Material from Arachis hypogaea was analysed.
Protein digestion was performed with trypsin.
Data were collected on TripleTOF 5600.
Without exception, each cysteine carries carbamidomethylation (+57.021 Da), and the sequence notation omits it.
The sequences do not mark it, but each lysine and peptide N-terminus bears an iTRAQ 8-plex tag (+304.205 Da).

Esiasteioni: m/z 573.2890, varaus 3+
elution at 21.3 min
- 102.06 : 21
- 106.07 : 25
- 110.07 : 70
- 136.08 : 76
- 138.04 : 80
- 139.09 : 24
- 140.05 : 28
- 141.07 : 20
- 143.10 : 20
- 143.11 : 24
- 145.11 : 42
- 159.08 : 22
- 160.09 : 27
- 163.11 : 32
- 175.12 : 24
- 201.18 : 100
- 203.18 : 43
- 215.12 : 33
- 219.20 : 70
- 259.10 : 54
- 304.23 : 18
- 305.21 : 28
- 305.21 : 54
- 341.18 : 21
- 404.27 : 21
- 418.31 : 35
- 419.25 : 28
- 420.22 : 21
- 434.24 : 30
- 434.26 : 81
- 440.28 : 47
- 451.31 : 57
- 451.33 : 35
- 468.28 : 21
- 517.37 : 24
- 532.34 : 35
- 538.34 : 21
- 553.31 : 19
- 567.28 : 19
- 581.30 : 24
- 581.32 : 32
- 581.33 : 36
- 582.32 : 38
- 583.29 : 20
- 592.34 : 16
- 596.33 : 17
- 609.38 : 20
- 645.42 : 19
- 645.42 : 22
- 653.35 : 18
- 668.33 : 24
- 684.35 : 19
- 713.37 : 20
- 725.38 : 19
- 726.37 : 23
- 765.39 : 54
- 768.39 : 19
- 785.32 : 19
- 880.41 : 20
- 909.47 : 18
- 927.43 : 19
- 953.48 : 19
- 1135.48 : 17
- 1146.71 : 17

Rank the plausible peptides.
YQELDPTFSGTR, 99%

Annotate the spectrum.
136.08 is Imm-Y, 175.12 is y1+, 305.21 is whole tag, 420.22 is y4+, 440.28 is a1+, 468.28 is b1+, 567.28 is y5+, 596.33 is b2+, 668.33 is y6+, 725.38 is b3+, 765.39 is y7+, 880.41 is y8+, 953.48 is b5+

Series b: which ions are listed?
b1, b2, b3 and b5.

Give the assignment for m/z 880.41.
Peak at m/z 880.41, assigned y8+: the last 8 residues (DPTFSGTR), charge 1+.